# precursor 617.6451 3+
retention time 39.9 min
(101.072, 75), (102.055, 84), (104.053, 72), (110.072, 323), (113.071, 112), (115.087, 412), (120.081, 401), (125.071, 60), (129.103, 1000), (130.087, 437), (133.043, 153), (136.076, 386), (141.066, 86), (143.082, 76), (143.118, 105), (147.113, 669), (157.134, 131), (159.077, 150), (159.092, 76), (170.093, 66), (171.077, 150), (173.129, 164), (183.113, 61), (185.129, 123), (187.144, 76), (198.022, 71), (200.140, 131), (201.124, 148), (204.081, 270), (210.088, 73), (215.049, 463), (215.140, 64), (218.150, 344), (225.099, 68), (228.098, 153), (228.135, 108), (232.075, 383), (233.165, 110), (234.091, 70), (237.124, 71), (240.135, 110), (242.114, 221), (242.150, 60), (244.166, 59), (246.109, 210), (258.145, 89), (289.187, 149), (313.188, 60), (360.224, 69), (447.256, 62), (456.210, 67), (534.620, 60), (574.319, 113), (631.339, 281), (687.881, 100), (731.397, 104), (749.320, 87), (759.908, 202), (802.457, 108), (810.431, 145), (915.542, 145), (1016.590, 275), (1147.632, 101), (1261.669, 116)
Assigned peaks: [(101.07, "Imm-Q"), (104.05, "Imm-M"), (129.10, "y_1-H2O+"), (130.09, "y_1-NH3+"), (133.04, "Imm-C(cam)"), (147.11, "y_1+"), (200.14, "y_2-H2O+"), (201.12, "y_2-NH3+"), (204.08, "a_2+"), (218.15, "y_2+"), (228.10, "TGS-H2O internal"), (232.08, "b_2+"), (240.14, "GSL-H2O internal"), (246.11, "TGS internal"), (258.15, "GSL internal"), (289.19, "y_3+"), (360.22, "y_4+"), (447.26, "y_5+"), (574.32, "y_11++"), (631.34, "y_12++"), (687.88, "y_13++"), (731.40, "y_14++"), (759.91, "y_15++"), (802.46, "y_8+"), (810.43, "y_16++"), (915.54, "y_9+"), (1016.59, "y_10+"), (1147.63, "y_11+"), (1261.67, "y_12+")]
Sequence: AC[+57.0215]TGSLNMTLQRASAAAK (confident)
Elemental formula: C74H131N25O26S2; Calculated mass: 1849.9139 Da; Error: -0.2 ppm; Bonds covered: 14 of 17; Protein match: PDZ and LIM domain protein 5 (Pdlim5, Q8CI51); Stretches of unproven order: A1-C2, Q11-A13

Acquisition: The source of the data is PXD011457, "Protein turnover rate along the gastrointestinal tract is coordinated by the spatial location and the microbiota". Origin (species): Mus musculus. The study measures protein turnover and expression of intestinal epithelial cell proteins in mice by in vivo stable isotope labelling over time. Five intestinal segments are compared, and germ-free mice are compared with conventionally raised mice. The sample: fraction: SAX fraction pH 3. Proteins were subjected to digestion with trypsin. Peptide fragmentation: HCD.